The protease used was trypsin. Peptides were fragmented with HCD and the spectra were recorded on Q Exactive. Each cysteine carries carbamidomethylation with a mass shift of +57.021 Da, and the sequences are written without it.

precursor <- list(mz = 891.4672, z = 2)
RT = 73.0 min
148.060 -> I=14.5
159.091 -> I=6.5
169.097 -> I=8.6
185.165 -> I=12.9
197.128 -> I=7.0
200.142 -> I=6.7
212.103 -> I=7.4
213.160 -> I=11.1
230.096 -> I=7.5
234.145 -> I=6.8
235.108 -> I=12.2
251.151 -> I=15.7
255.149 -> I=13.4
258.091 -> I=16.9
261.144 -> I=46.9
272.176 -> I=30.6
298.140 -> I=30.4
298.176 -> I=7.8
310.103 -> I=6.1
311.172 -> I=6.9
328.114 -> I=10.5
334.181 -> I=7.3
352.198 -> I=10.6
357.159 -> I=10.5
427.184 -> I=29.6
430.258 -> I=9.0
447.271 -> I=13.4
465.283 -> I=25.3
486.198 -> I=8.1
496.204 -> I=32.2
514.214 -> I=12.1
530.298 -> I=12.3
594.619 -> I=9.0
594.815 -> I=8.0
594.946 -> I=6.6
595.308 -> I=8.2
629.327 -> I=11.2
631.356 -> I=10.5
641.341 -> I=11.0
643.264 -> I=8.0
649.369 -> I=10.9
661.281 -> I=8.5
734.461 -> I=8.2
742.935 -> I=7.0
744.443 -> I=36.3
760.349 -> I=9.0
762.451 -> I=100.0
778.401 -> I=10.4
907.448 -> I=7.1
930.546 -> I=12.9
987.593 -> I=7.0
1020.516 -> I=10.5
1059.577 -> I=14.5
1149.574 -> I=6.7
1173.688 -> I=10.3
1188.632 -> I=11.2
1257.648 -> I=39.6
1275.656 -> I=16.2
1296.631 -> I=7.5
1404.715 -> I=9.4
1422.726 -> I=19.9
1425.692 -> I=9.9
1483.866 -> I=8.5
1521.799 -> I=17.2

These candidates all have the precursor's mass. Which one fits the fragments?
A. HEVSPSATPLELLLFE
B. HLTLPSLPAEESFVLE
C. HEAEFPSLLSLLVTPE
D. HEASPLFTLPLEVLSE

It is B, HLTLPSLPAEESFVLE. For the b and y ions, the match counts are 1 for A, 16 for B, 1 for C and 1 for D.

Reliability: 0.99
Assigned peaks: 148.060 = y1, 169.097 = int. PA, 185.165 = int. VL-CO, 213.160 = int. VL, 235.108 = int. SF, 251.151 = b2, 261.144 = y2, 298.140 = int. PAE, 298.176 = int. LPS, 352.198 = b3, 427.184 = int. PAEE, 430.258 = b8²⁺, 447.271 = b4-H2O, 465.283 = b4, 514.214 = int. PAEES, 530.298 = b10²⁺, 594.815 = b11²⁺, 595.308 = int. PSLPAE, 629.327 = b12-H2O²⁺, 631.356 = b6-H2O, 649.369 = b6, 661.281 = int. PAEESF, 734.461 = a7, 744.443 = b7-H2O, 762.451 = b7, 930.546 = b9, 1059.577 = b10, 1188.632 = b11, 1257.648 = b12-H2O, 1275.656 = b12, 1404.715 = b13-H2O, 1422.726 = b13, 1521.799 = b14